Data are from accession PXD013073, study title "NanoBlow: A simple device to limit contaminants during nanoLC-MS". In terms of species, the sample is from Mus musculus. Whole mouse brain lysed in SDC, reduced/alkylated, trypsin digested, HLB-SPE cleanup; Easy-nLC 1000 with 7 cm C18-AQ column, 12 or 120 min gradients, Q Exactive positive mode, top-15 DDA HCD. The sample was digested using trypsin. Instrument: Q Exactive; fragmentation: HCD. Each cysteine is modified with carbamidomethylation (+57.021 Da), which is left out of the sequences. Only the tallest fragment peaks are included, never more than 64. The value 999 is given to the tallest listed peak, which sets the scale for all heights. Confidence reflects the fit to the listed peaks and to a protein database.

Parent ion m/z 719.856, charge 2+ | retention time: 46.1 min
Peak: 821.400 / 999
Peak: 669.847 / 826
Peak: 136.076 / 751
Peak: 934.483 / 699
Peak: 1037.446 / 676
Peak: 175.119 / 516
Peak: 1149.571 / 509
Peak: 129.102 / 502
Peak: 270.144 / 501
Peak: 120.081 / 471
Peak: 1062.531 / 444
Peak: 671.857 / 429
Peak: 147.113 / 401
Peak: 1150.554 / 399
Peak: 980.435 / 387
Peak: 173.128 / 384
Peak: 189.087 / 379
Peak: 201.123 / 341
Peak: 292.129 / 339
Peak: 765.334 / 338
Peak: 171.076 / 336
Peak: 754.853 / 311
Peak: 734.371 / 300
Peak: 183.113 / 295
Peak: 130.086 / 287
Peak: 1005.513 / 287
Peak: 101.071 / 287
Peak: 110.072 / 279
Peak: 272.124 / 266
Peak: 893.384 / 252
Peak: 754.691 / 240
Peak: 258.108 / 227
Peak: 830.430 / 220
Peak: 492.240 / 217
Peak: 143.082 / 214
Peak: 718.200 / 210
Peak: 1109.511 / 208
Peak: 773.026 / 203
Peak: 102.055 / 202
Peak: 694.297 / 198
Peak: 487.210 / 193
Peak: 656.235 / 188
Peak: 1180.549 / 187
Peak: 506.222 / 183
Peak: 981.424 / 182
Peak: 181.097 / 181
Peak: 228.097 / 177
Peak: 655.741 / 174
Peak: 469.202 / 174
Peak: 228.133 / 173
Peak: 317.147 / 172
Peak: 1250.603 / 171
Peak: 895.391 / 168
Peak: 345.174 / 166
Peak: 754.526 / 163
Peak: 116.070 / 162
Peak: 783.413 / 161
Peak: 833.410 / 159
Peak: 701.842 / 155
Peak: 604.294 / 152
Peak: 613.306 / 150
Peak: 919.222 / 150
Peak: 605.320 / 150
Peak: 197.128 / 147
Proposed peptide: TSTSGAISELTESR
Conf.: firm
Explained intensity: 30% | Stretches of unproven order: T1-S2, T11-S13
Annotation: 175.119 y1 | 492.240 y4 | 605.320 y5 | 734.371 y6 | 821.400 y7 | 934.483 y8 | 1005.513 y9 | 1062.531 y10 | 1149.571 y11 | 1250.603 y12 | 189.087 b2 | 171.076 b2-H2O | 272.124 b3-H2O | 487.210 b6-H2O | 317.147 int(TSGA) | 102.055 imm E